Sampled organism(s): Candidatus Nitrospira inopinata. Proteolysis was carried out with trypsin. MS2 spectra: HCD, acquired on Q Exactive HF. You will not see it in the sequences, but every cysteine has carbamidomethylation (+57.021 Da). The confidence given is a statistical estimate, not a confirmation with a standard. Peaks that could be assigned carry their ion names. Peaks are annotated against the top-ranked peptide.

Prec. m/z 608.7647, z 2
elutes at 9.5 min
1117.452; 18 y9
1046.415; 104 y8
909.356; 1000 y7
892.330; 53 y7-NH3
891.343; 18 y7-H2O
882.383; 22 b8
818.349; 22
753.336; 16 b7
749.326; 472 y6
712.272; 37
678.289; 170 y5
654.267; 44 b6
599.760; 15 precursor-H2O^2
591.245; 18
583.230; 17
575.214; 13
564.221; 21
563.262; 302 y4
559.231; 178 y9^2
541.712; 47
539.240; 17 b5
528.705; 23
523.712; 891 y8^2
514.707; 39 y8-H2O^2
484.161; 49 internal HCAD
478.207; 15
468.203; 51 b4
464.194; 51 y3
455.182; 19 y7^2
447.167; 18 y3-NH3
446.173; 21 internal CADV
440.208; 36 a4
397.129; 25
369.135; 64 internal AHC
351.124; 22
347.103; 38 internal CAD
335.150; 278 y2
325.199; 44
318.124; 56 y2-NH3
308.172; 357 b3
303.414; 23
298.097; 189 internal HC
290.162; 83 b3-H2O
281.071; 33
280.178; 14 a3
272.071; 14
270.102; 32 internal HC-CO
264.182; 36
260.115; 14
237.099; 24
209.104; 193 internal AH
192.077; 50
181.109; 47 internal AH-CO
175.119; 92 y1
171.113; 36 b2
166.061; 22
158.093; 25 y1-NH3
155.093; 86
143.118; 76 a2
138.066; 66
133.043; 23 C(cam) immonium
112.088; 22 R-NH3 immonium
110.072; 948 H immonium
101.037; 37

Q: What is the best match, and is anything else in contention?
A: VAHCADVECR
ID confidence: secure, 99%